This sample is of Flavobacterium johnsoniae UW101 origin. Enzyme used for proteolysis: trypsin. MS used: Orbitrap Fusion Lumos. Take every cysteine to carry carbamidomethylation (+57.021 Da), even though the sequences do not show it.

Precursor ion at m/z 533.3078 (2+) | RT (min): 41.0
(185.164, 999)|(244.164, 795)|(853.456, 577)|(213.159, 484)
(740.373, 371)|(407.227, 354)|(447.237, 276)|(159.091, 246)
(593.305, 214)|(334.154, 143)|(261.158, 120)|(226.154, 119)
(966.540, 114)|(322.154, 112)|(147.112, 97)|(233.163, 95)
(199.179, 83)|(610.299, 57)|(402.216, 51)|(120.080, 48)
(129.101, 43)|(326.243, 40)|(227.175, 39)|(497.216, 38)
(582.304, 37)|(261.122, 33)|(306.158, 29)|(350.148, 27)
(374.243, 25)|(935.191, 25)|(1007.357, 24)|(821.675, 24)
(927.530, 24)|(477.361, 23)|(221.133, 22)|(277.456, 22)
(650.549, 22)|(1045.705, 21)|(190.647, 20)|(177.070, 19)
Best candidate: VLLFWYPK
Estimated probability: 99%
Close rivals: none found
Modified residues: none
Molecular formula: C57H80N10O10
Theoretical neutral mass: 1064.6059 Da
Bond coverage: 7 of 7
Protein match: Thioredoxin peroxidase (Fjoh_2117, A5FI28)
Peak assignments:
120.080	imm F
129.101	y1-H2O
147.112	y1
159.091	imm W
185.164	a2
199.179	internal LL-CO
213.159	b2
226.154	y2-H2O
227.175	internal LL
233.163	internal LF-CO
244.164	y2
261.122	internal YP
261.158	internal LF
306.158	internal FW-CO
322.154	internal WY-CO
326.243	b3
334.154	internal FW
350.148	internal WY
374.243	internal LLF
407.227	y3
447.237	internal LFW
497.216	internal FWY
593.305	y4
610.299	internal LFWY
740.373	y5
853.456	y6
966.540	y7